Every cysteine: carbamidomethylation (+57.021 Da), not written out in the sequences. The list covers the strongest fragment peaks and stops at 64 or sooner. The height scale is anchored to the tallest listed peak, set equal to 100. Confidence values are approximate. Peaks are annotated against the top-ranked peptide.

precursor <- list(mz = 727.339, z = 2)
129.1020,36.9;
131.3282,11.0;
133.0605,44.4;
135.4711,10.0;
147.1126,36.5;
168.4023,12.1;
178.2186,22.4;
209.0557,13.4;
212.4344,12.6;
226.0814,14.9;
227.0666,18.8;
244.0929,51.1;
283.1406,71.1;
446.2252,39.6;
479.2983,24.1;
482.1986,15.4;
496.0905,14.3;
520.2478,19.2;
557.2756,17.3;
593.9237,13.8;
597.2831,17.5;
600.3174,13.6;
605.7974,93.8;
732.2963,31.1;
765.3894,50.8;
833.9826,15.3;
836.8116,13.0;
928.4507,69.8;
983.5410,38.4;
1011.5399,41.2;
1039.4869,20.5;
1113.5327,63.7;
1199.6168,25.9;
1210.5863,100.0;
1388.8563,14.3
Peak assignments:
147.1126 y1
479.2983 y4
765.3894 y7
928.4507 y8
1113.5327 y10
557.2756 y10++
1210.5863 y11
605.7974 y11++
244.0929 b2
129.1020 y1-H2O
1039.4869 y9-NH3
520.2478 y9-NH3++
597.2831 y11-NH3++
226.0814 b2-H2O
227.0666 b2-NH3
283.1406 QPG internal
Potential peptides:
1. DQPGQYGNDFGKK, probability 99%
Modified residues: none | Molecular formula: C63H92N18O22 | Calculated mass: 1452.6634 Da | Bond coverage: 6 of 12 | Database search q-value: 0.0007 | Order taken from the database: D1-Q2, G4-Q5, G7-D9, F10-K12

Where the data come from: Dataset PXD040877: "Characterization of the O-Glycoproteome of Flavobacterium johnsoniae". The biological source of the sample is Flavobacterium johnsoniae UW101. Sample conditions: strain: UW101; extract: SDS-PAGE gel bands, trypsin digest. Proteins were cut into peptides with trypsin. Spectra from Orbitrap Fusion Lumos.